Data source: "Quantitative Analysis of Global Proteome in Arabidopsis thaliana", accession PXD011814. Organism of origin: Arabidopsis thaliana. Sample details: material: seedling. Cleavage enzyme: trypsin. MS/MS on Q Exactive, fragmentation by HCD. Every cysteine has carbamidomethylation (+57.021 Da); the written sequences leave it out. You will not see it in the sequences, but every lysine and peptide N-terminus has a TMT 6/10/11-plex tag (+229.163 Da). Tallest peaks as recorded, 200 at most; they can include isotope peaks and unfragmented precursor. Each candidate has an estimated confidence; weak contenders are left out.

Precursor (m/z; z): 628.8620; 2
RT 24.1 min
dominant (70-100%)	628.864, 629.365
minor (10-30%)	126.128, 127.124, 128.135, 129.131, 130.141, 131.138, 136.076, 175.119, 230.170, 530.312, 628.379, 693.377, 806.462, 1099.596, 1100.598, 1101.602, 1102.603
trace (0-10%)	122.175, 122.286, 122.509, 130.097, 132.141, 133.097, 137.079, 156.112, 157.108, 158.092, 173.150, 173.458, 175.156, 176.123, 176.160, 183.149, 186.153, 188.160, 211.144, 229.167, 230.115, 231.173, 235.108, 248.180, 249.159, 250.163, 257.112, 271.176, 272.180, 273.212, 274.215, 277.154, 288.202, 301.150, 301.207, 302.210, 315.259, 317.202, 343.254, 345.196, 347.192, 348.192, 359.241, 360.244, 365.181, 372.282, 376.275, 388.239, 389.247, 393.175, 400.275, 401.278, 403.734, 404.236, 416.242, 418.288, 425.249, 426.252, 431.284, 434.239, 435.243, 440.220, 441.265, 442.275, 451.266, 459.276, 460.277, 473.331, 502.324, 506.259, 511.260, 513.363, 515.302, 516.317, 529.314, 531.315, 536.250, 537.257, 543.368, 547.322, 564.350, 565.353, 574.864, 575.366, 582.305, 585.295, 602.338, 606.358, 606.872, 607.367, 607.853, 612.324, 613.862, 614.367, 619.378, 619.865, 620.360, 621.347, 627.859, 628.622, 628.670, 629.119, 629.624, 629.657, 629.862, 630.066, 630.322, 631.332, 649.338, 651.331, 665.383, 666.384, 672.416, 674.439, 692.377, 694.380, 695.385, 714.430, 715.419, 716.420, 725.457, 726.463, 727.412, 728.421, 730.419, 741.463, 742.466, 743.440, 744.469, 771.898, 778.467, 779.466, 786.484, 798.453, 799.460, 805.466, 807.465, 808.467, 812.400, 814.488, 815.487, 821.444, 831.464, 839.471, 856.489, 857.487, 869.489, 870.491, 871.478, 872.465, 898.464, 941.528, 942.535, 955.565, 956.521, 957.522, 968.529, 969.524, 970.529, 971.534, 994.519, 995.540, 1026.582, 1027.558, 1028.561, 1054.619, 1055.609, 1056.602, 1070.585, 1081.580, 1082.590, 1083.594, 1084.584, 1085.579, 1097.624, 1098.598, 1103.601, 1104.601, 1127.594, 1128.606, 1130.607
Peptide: ASAAYIYIR
ID confidence: confident, 99%
Mods: only the fixed ones
Chemical formula: C56[13C]4H94N13[15N]O15
Monoisotopic mass: 1255.7128 Da
Error: -2.6 ppm
Bond coverage: 8 of 8
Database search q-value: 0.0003
From protein: NADH dehydrogenase [ubiquinone] flavoprotein 1, mitochondrial (At5g08530, Q9FNN5)
Position in protein: 174-182
Precursor neutral mass: 1255.709 Da
Interpreted peaks:
628.864: parent 2+
629.365: parent 2+ 13C
693.377: b5
806.462: b6
175.119: y1
131.138: reporter ion
129.131: reporter ion
126.128: reporter ion
130.141: reporter ion
128.135: reporter ion
127.124: reporter ion
230.170: tag ion
530.312: b4
136.076: imm Y
629.862: parent 2+ 13C2
969.524: b7
694.380: b5 13C
956.521: y8
807.465: b6 13C
301.207: b1
970.529: b7 13C
957.522: y8 13C
459.276: b3
273.212: a1
249.159: internal-YI-CO
271.176: y2-NH3
434.239: y3-NH3
869.489: y7
665.383: a5
531.315: b4 13C
277.154: internal-YI
388.239: b2
798.453: y6
158.092: y1-NH3
778.467: a6
288.202: y2
727.412: y5
451.266: y3
870.491: y7 13C
941.528: a7
393.175: internal-SAAY
564.350: y4
799.460: y6 13C
231.173: tag ion 13C
431.284: a3
176.123: y1 13C
137.079: imm Y 13C
230.115: internal-SAA
360.244: a2
435.243: y3-NH3 13C
302.210: b1 13C
942.535: a7 13C
779.466: a6 13C
666.384: a5 13C
547.322: y4-NH3
157.108: y1-H2O
728.421: y5 13C
460.277: b3 13C
272.180: y2-NH3 13C
132.141: reporter ion 13C
274.215: a1 13C
695.385: b5 13C2
348.192: internal-AYI
441.265: b3-H2O
440.220: internal-YIY
971.534: b7 13C2
250.163: internal-YI-CO 13C
565.353: y4 13C
808.467: b6 13C2
235.108: internal-AY